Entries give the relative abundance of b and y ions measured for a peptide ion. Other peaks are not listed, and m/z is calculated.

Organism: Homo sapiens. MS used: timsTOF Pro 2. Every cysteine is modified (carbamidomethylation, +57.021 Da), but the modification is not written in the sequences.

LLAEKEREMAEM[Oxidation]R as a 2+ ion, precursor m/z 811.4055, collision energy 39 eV
298.213 69 b3
322.154 50 y2
522.234 29 y4
555.350 62 b5
653.275 100 y5
684.393 24 b6
782.317 52 y6
1067.461 55 y8
1171.614 83 b10
1300.657 24 b11

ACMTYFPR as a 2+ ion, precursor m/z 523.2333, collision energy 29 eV
232.075 70 b2
272.172 71 y2
419.240 75 y3
582.303 100 y4
683.351 16 y5
814.392 61 y6

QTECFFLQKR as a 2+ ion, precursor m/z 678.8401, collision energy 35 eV
303.214 100 y2
431.272 92 y3
544.357 83 y4
691.425 92 y5
838.493 54 y6
998.524 60 y7
1127.567 94 y8
1228.614 92 y9

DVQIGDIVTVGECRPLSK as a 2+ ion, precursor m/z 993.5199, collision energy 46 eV
343.161 78 b3
444.282 48 y4
456.245 62 b4
513.267 95 b5
600.383 23 y5
628.294 90 b6
741.378 45 b7
760.413 100 y6
840.446 55 b8
889.456 17 y7
941.494 63 b9
946.477 95 y8
1045.546 17 y9
1097.584 17 b11
1146.594 40 y10
1245.662 37 y11
1358.746 72 y12
1473.773 37 y13
1530.794 48 y14
1542.758 20 b14
1643.879 20 y15

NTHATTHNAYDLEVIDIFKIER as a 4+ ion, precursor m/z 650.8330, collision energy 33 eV
304.162 19 y2
346.708 69 y5++
353.157 19 b3
382.178 28 b7++
403.250 8 y6++
417.246 28 y3
424.194 28 b4
439.199 57 b8++
460.764 36 y7++
474.718 49 b9++
517.306 42 y8++
525.242 24 b5
545.341 28 y4
566.840 39 y9++
613.763 18 b11++
626.289 19 b6
631.361 31 y10++
670.305 64 b12++
692.409 100 y5
734.826 31 b13++
745.417 38 y12++
784.360 16 b14++
805.493 33 y6
826.948 31 y13++
877.391 33 b8
898.416 37 b16++
920.520 44 y7
948.428 16 b9
1028.492 7 b18++
1033.604 43 y8
1111.492 9 b10
1132.672 9 y9
1261.715 7 y10
1489.826 21 y12

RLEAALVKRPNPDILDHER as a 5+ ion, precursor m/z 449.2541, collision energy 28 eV
270.192 36 b2
399.235 70 b3
441.220 67 y3
470.272 59 b4
541.309 16 b5
556.247 69 y4
624.880 75 b11++
654.393 100 b6
669.331 42 y5
730.920 69 b13++
782.416 17 y6
1205.591 19 y10

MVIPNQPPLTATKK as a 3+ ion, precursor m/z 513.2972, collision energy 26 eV
344.200 39 b3
379.742 79 y7++
428.269 86 y8++
441.253 18 b4
492.298 42 y9++
548.340 72 y5
549.319 39 y10++
597.846 60 y11++
654.388 77 y12++
683.354 40 b6
696.389 40 b13++
758.477 100 y7
855.530 60 y8
1097.631 21 y10

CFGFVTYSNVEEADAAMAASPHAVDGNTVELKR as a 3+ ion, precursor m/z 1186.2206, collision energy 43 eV
611.265 48 b5
712.312 72 b6
1175.519 22 b10
1201.654 96 y11
1241.106 100 y24++
1423.175 78 y27++
1473.698 90 y28++

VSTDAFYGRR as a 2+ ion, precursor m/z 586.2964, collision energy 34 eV
551.305 100 y4
698.373 14 y5
769.410 48 y6
985.485 64 y8
997.474 16 b9
1072.517 17 y9

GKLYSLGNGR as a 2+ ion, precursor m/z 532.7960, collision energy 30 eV
346.183 52 y3
403.205 48 y4
462.271 25 b4
516.289 58 y5
603.321 42 y6
766.384 100 y7